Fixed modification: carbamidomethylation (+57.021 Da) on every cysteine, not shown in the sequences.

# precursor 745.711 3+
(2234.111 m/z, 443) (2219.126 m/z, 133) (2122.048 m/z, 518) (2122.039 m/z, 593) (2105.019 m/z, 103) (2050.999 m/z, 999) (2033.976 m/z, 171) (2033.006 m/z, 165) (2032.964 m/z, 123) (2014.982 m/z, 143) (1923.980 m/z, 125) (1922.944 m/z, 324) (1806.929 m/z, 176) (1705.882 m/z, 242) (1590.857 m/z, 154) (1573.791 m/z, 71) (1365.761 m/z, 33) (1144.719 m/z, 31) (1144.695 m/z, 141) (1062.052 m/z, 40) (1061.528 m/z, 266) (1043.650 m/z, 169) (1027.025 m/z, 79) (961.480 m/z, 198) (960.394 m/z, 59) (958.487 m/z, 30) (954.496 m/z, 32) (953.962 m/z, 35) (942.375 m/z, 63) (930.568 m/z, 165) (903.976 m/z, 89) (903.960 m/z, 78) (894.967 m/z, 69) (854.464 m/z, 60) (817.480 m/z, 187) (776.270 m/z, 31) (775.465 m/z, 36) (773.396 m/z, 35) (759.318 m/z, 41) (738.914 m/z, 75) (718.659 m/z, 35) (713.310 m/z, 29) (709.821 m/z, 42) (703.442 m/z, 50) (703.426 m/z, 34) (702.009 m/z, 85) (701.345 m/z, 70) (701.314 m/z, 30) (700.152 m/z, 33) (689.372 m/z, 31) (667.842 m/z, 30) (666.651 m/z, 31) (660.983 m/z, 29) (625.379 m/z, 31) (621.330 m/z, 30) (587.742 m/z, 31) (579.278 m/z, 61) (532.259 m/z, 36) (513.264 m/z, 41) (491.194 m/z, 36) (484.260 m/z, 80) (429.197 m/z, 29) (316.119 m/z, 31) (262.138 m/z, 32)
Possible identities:
  LAEDTDNNSMTILNSLLKDK (very high)
Elemental formula: C93H159N25O36S | Theoretical neutral mass: 2234.1100 Da | Cleavages seen: 14 of 19 | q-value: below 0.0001 | Measured neutral mass: 2234.111 Da | Order not shown by the fragments: N8-S9, S15-K18, D19-K20
Peak assignments:
(2234.111 m/z, 443)(?) (2219.126 m/z, 133)(?) (2122.048 m/z, 518)(?) (2122.039 m/z, 593)(y19) (2105.019 m/z, 103)(y19-NH3) (2050.999 m/z, 999)(y18) (2033.976 m/z, 171)(y18-NH3) (2033.006 m/z, 165)(y18-H2O) (2032.964 m/z, 123)(?) (2014.982 m/z, 143)(?) (1923.980 m/z, 125)(?) (1922.944 m/z, 324)(?) (1806.929 m/z, 176)(y16) (1705.882 m/z, 242)(y15) (1590.857 m/z, 154)(y14) (1573.791 m/z, 71)(?) (1365.761 m/z, 33)(?) (1144.719 m/z, 31)(?) (1144.695 m/z, 141)(y10) (1062.052 m/z, 40)(?) (1061.528 m/z, 266)(y19²⁺) (1043.650 m/z, 169)(y9) (1027.025 m/z, 79)(?) (961.480 m/z, 198)(y17²⁺) (960.394 m/z, 59)(b9) (958.487 m/z, 30)(?) (954.496 m/z, 32)(?) (953.962 m/z, 35)(?) (942.375 m/z, 63)(b9-H2O) (930.568 m/z, 165)(y8) (903.976 m/z, 89)(?) (903.960 m/z, 78)(?) (894.967 m/z, 69)(y16-H2O²⁺) (854.464 m/z, 60)(?) (817.480 m/z, 187)(y7) (776.270 m/z, 31)(?) (775.465 m/z, 36)(?) (773.396 m/z, 35)(?) (759.318 m/z, 41)(b7) (738.914 m/z, 75)(y13²⁺) (718.659 m/z, 35)(?) (713.310 m/z, 29)(?) (709.821 m/z, 42)(?) (703.442 m/z, 50)(y6) (703.426 m/z, 34)(?) (702.009 m/z, 85)(?) (701.345 m/z, 70)(?) (701.314 m/z, 30)(?) (700.152 m/z, 33)(?) (689.372 m/z, 31)(?) (667.842 m/z, 30)(?) (666.651 m/z, 31)(?) (660.983 m/z, 29)(?) (625.379 m/z, 31)(?) (621.330 m/z, 30)(?) (587.742 m/z, 31)(?) (579.278 m/z, 61)(?) (532.259 m/z, 36)(?) (513.264 m/z, 41)(?) (491.194 m/z, 36)(?) (484.260 m/z, 80)(?) (429.197 m/z, 29)(b4) (316.119 m/z, 31)(?) (262.138 m/z, 32)(y2)

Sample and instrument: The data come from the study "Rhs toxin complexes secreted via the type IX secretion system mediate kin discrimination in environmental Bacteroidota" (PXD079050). Sample origin: Chryseobacterium nematophagum. Experimental condition: material: culture supernatant (secreted proteins); genotype: wild type; time: overnight culture; extract: TCA precipitation. Proteolytic enzyme: trypsin. The peptides were measured on timsTOF HT.